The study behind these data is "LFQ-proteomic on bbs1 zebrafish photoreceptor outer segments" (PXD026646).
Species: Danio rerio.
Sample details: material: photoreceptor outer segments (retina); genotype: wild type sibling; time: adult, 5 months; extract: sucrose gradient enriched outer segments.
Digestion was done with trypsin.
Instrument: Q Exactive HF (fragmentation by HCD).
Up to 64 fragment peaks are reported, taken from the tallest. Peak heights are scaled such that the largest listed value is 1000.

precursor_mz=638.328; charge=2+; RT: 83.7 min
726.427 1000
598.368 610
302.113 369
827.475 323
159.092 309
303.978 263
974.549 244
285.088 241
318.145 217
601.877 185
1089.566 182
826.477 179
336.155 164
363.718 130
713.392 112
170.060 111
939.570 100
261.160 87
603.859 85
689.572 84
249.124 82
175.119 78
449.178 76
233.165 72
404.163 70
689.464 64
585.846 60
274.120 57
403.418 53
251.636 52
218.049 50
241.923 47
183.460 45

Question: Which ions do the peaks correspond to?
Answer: Imm-W (159.092), y1 (175.119), FT internal (249.124), a2 (274.120), b2 (302.113), y6(2+) (363.718), b3 (449.178), y6 (726.427), y7 (827.475), y8 (974.549), y9 (1089.566)

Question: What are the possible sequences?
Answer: WDFTPINNLR (very strong)